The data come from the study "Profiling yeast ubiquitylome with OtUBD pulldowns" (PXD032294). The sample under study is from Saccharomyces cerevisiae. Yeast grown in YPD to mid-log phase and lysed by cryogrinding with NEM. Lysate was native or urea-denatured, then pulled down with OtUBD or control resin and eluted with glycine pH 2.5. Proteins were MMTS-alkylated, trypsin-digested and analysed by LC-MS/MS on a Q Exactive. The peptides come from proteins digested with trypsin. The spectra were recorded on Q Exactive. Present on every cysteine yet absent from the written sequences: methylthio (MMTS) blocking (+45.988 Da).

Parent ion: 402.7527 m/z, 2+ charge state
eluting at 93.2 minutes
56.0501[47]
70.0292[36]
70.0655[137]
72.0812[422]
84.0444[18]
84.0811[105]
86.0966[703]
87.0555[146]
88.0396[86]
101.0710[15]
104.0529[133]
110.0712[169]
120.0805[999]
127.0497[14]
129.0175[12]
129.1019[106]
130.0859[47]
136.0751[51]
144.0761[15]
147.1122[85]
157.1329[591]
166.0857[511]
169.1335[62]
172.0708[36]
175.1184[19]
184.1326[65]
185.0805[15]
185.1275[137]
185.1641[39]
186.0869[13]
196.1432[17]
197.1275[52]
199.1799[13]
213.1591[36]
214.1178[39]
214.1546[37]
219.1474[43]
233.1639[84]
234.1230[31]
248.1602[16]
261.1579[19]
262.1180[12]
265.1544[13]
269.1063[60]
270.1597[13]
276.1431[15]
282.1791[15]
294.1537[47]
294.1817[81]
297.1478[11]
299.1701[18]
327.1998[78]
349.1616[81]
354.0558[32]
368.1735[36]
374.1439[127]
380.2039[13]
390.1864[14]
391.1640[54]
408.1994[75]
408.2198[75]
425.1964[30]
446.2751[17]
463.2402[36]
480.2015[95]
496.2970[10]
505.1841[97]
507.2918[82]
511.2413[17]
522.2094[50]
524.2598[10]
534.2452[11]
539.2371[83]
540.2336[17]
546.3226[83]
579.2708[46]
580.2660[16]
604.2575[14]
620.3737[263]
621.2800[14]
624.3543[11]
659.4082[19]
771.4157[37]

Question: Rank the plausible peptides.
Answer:
1) AILVNFK (prob. 0.95)

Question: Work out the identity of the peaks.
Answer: y1 (147.1122), y2 (294.1817), y3 (408.2198), y4 (507.2918), y5 (620.3737), b2 (185.1275), y1-H2O (129.1019), y1-NH3 (130.0859), a2 (157.1329), LV-CO internal (185.1641), LV internal (213.1591), VN internal (214.1178), NF-CO internal (234.1230), NF internal (262.1180), LVN internal (327.1998), immonium V (72.0812), immonium K-NH3 (84.0811), immonium L/I (86.0966), immonium N (87.0555), immonium F (120.0805)

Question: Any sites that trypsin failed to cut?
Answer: Missed sites: 0.

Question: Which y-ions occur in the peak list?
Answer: y1, y2, y3, y4 and y5.

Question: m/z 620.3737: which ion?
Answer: The peak at m/z 620.3737 is the ion y5, which here means the last 5 residues (LVNFK), charge 1+.